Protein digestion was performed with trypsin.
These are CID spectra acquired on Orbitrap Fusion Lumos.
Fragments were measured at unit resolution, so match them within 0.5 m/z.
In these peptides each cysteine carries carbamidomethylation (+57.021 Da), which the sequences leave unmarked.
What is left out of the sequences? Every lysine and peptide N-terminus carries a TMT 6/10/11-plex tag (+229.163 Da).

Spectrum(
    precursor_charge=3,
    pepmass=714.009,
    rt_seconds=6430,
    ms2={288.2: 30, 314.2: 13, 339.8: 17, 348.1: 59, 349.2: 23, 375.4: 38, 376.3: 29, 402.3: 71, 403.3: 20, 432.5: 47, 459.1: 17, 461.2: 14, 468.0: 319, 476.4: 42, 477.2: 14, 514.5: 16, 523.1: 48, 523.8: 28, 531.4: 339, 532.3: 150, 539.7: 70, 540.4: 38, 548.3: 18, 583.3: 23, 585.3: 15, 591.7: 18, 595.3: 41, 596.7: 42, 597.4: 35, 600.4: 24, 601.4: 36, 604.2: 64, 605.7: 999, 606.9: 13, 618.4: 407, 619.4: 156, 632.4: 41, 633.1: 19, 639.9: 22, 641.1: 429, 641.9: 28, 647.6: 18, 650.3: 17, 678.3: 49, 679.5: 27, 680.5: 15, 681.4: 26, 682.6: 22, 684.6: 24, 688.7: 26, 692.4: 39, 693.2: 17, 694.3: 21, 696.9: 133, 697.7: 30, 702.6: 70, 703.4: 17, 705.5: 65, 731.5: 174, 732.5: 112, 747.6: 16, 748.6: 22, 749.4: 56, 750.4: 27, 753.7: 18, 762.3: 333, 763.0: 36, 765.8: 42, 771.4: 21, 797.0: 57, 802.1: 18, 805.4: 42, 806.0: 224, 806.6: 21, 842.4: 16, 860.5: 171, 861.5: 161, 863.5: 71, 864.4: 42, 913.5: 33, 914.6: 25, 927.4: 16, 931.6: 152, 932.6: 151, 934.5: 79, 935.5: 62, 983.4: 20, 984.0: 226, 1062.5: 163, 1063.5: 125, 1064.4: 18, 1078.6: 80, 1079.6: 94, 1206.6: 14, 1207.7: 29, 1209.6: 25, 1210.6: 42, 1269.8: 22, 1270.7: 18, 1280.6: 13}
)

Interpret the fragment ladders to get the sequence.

The precursor is at m/z 714.009, its charge is 3+, and its neutral mass is 2139.005 Da.

Beginning at water plus a proton (19.018), read the y ions from the C-terminus:
y2 288.2: +269.2 = possibly L/I + R
y3 402.3: +114.1 = N
y4 531.4: +129.1 = E
y5 618.4: +87.0 = S
y6 731.5: +113.1 = L/I
y7 860.5: +129.0 = E
y8 931.6: +71.1 = A
y9 1078.6: +147.0 = F
Delta mass, final y ion to intact peptide (MH+): 1061.4 = residues left unassigned

b ladder (N-terminus first), start = proton (1.007):
b? 678.3: +677.3 = residues left unassigned
b? 749.4: +71.1 = A
b? 863.5: +114.1 = N
b? 934.5: +71.0 = A
b? 1062.5: +128.0 = Q
b? 1209.6: +147.1 = F
b? 1280.6: +71.0 = A

That gives <677.3>ANAQFAELSEN<269.2>; these steps do not settle the rest. Each L may be isoleucine.

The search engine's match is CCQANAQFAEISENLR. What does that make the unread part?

677.3: [+229.1629]-C[+57.0215]C[+57.0215]Q, 677.283 by calculation
269.2: LR, 269.185 by calculation
Its calculated mass is 2139.004 Da, and the precursor gives 2139.005.

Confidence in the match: almost certain
Explained peaks: 288.2 -> y2 | 402.3 -> y3 | 403.3 -> y3 isotope | 468.0 -> b6++ | 531.4 -> y4 | 600.4 -> y5-H2O | 601.4 -> y5-NH3 | 605.7 -> b8++ | 618.4 -> y5 | 619.4 -> y5 isotope | 641.1 -> b9++ | 678.3 -> b3 | 679.5 -> b3 isotope | 705.5 -> b10++ | 731.5 -> y6 | 749.4 -> b4 | 750.4 -> b4 isotope | 762.3 -> b11++ | 860.5 -> y7 | 863.5 -> b5 | 864.4 -> b5 isotope | 931.6 -> y8 | 934.5 -> b6 | 1062.5 -> b7 | 1063.5 -> b7 isotope | 1078.6 -> y9 | 1209.6 -> b8 | 1280.6 -> b9